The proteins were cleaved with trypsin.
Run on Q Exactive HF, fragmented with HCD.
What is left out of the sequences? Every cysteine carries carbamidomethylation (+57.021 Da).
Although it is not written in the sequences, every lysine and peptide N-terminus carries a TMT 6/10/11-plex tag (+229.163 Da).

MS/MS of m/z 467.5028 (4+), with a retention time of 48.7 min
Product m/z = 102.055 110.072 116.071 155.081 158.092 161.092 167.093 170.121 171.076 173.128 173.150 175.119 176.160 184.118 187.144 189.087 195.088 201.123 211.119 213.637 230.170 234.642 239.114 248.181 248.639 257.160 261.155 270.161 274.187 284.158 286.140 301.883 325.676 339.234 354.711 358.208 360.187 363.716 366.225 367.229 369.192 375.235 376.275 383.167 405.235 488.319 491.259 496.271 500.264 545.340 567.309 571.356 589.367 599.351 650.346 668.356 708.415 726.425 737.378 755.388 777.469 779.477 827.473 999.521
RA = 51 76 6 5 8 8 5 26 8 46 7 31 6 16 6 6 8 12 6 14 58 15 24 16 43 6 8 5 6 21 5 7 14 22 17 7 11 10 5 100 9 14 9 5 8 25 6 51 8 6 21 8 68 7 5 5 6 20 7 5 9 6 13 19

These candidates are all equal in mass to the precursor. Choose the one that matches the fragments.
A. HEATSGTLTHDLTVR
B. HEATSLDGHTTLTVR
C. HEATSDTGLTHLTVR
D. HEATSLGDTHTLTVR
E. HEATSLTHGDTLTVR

Which one? D, HEATSLGDTHTLTVR. Matches (b and y ions) = 12 for A, 16 for B, 14 for C, 18 for D and 15 for E.

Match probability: 99%
Peak labels: 102.055 = immonium E | 110.072 = immonium H | 158.092 = y1-NH3 | 161.092 = internal TS-CO | 171.076 = internal TS-H2O | 173.128 = internal SL-CO | 175.119 = y1 | 184.118 = b1++ | 189.087 = internal TS | 201.123 = internal SL | 211.119 = internal TH-CO | 230.170 = whole tag | 239.114 = internal TH | 248.639 = b2++ | 257.160 = y2-NH3 | 274.187 = y2 | 284.158 = b3++ | 286.140 = internal LGD | 325.676 = b4-H2O++ | 339.234 = a1 | 354.711 = y6-H2O++ | 358.208 = y3-NH3 | 363.716 = y6++ | 367.229 = b1 | 369.192 = b5-H2O++ | 375.235 = y3 | 405.235 = y7-H2O++ | 488.319 = y4 | 491.259 = y9-H2O++ | 496.271 = b2 | 500.264 = y9++ | 567.309 = b3 | 571.356 = y5-H2O | 589.367 = y5 | 650.346 = b4-H2O | 668.356 = b4 | 708.415 = y6-H2O | 726.425 = y6 | 737.378 = b5-H2O | 755.388 = b5 | 827.473 = y7 | 999.521 = y9